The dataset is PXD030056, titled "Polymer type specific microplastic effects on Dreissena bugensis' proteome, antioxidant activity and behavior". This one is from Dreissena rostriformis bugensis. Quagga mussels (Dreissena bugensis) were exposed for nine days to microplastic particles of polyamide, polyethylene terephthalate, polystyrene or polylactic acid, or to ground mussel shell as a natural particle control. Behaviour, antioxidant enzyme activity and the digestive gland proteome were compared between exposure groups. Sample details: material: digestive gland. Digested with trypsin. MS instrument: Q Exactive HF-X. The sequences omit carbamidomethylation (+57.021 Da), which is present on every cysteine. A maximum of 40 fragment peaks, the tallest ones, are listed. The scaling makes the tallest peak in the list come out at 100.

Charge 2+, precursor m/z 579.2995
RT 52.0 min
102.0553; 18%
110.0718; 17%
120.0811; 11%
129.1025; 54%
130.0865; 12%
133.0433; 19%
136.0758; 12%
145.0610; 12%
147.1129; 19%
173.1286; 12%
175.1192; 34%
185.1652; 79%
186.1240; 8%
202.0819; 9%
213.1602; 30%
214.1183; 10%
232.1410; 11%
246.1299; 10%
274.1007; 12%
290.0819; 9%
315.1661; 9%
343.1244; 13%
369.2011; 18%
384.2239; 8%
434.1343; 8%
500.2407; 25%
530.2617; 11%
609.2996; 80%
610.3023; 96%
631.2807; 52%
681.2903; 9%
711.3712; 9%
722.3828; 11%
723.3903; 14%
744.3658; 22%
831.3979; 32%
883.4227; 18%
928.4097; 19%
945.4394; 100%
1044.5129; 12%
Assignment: IVNSLMMHGR (firm)
Modified residues: none; Calculated monoisotopic mass: 1156.5845 Da; Explained intensity: 51%; Observed mass: 1156.584 Da; Order taken from the database: none
Ion assignments:
y8	945.4394
a2	185.1652
y5	631.2807
y1	175.1192
y7	831.3979
b2	213.1602
y4	500.2407
y6	744.3658
y8-NH3	928.4097
y3	369.2011
immonium H	110.0718
y9	1044.5129
y2	232.1410
VN internal	214.1183
NSL internal	315.1661
NS internal	202.0819
VN-CO internal	186.1240